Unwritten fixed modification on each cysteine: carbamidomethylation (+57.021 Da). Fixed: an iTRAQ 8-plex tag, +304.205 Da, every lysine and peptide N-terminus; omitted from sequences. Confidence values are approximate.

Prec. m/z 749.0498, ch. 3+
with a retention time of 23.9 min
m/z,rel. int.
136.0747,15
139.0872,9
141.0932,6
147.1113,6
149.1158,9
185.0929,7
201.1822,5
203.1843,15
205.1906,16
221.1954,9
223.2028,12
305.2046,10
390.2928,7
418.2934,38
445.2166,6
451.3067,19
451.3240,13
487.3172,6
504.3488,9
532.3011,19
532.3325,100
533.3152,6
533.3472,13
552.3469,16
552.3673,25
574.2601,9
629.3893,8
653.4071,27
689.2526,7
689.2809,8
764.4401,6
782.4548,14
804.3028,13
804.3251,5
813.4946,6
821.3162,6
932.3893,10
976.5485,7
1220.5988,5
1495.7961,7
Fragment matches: 451.3240 -> y1 +K, 552.3673 -> y2 +T, 653.4071 -> y3 +T, 782.4548 -> y4 +E, 418.2934 -> b1 +L, 532.3325 -> b2 +N, 629.3893 -> b3 +P, 976.5485 -> b6 +PSY, 1220.5988 -> b8 +ED, 764.4401 -> y4-H2O, 504.3488 -> a2, 185.0929 -> int(PS), 136.0747 -> immonium Y
Proposed sequence: LNPPSYEDDQETTK
Confidence in the match: confident, 99%
Mods: only the fixed ones
Molecular formula: C83[13C]14H153N23[15N]2O35
Error: -4.3 ppm
Intensity explained: 51%
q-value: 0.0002
Protein match: Lactase (KL, A0ABI7ZET2)
Neutral mass: 2244.128 Da
Residues the ladder does not order: P4-Y6, E7-D8, D9-Q10

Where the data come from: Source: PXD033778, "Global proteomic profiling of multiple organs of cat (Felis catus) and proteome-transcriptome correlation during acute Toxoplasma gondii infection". Organism(s): Felis catus. Conditions of this sample: time: 7 days post-infection. The peptides result from digestion with trypsin. Spectrometer: TripleTOF 5600.